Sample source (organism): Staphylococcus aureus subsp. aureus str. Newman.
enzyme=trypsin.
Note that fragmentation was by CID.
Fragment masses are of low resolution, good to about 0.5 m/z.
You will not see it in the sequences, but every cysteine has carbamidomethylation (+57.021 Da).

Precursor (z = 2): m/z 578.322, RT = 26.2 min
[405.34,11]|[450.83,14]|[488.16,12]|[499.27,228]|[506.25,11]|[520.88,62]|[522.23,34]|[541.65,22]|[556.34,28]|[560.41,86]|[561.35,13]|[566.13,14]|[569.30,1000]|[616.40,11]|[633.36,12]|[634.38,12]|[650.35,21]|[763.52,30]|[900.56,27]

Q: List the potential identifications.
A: GTPHIQPNGVK[Label:13C(6)15N(2)] (very high)

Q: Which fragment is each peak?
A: 499.27 y9++, 506.25 b5, 522.23 y5, 569.30 parent-H2O++, 650.35 y6, 763.52 y7, 900.56 y8